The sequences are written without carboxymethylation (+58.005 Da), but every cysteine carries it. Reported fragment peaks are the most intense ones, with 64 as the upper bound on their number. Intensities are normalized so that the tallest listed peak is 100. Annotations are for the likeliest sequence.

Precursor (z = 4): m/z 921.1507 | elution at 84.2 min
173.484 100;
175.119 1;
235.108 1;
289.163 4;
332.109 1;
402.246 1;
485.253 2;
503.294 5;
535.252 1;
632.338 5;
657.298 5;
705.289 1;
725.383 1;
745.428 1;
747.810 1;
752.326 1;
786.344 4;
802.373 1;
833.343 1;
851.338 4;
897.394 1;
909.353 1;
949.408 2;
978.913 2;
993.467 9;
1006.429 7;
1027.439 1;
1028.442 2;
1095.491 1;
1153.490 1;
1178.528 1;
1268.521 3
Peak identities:
- y1, 175.119
- y3, 485.253
- y5, 657.298
- b9-H2O, 752.326
- y6, 786.344
- y7, 949.408
- y18 2+, 978.913
- y8, 1006.429
- y19 2+, 1027.439
- y9, 1153.490
- y10, 1268.521
Candidates, best first: {"GSQGSQGPAGP[+15.9949]P[+15.9949]GPP[+15.9949]GPPGPP[+15.9949]GPSGGGYDFGYEGDFYR": "10%", "GSQGSQGPAGP[+15.9949]P[+15.9949]GPPGPP[+15.9949]GPP[+15.9949]GPSGGGYDFGYEGDFYR": "10%", "GSQGSQGP[+15.9949]AGPP[+15.9949]GPP[+15.9949]GPPGPP[+15.9949]GPSGGGYDFGYEGDFYR": "5%", "GSQGSQGP[+15.9949]AGPP[+15.9949]GPPGPP[+15.9949]GPP[+15.9949]GPSGGGYDFGYEGDFYR": "5%"}
The peaks do not settle the modification site.

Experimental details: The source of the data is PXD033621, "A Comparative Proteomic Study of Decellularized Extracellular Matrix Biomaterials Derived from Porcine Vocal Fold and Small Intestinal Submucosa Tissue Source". Derived from Sus scrofa. Sample details: material: small intestinal submucosa; treatment: decellularized (commercial). Protease for the digest: trypsin. For these measurements the instrument was Orbitrap Fusion.